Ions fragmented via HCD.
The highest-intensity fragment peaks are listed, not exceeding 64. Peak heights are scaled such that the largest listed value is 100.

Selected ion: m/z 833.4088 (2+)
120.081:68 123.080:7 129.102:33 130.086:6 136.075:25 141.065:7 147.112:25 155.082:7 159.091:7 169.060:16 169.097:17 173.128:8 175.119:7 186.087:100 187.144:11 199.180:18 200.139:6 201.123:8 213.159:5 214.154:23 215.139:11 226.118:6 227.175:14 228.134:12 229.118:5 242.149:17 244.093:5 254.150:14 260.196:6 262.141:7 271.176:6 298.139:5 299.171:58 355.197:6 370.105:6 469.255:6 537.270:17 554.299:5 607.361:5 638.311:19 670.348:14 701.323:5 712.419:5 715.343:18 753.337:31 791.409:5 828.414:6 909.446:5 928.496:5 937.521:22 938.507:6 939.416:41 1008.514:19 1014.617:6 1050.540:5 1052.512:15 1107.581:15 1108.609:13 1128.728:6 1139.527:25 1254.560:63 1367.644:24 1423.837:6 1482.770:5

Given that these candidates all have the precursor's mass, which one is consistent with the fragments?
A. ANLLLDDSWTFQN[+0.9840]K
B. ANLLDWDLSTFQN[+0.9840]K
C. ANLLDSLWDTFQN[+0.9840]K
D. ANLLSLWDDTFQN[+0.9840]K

ANLLDSLWDTFQN[+0.9840]K, listed as C. b and y ions matched to peaks: 8 for A, 9 for B, 12 for C and 9 for D.

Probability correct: 95%
Assigned peaks: 147.112 (y1); 262.141 (y2); 537.270 (y4); 638.311 (y5); 753.337 (y6); 939.416 (y7); 1052.512 (y8); 1139.527 (y9); 1254.560 (y10); 1367.644 (y11); 186.087 (b2); 299.171 (b3); 129.102 (y1-H2O); 130.086 (y1-NH3); 169.060 (b2-NH3); 271.176 (a3); 173.128 (internal SL-CO); 199.180 (internal LL-CO); 200.139 (internal NL-CO); 201.123 (internal SL); 227.175 (internal LL); 228.134 (internal NL); 229.118 (internal LD); 244.093 (internal QN[+0.9840]); 120.081 (immonium F); 159.091 (immonium W)